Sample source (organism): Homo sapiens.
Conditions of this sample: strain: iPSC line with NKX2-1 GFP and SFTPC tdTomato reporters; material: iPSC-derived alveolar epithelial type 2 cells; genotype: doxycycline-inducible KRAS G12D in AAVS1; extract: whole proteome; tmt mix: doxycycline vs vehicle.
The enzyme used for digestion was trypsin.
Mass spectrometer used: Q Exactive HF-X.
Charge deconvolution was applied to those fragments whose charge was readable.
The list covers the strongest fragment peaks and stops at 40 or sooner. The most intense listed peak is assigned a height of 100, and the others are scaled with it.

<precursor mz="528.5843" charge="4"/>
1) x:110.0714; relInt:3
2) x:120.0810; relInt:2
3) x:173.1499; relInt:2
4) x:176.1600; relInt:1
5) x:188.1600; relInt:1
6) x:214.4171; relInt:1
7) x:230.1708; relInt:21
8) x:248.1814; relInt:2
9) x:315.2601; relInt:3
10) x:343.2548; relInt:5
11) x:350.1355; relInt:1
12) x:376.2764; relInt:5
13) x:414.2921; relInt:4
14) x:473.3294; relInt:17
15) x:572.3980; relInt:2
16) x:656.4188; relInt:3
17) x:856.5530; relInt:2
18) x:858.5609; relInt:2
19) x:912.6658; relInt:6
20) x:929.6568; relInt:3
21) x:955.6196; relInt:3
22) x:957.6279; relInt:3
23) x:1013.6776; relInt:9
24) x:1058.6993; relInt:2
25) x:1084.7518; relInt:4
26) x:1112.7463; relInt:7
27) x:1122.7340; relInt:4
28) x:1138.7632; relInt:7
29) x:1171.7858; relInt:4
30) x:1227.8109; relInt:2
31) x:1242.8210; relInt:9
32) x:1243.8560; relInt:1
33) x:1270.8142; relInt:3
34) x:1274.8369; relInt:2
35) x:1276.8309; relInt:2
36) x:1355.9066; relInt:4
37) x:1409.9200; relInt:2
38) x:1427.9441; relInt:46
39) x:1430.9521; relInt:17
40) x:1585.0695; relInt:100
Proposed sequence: [TMT6plex]-VLIK[TMT6plex]PEIQNNQK[TMT6plex], 90%
Modified residues: a TMT 6/10/11-plex tag on the N-terminus, a TMT 6/10/11-plex tag on K4 and a TMT 6/10/11-plex tag on K12; Monoisotopic mass: 2110.3083 Da; Cleavages seen: 3 of 11; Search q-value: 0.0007; Protein match: Pleckstrin homology domain-containing family A member 5 (PLEKHA5, Q9HAU0); Location: 298-309; Species: Homo sapiens; Precursor neutral mass: 2110.308 Da
Annotation: 230.17 (whole tag); 1138.76 (b6); 912.67 (b4); 376.28 (y1)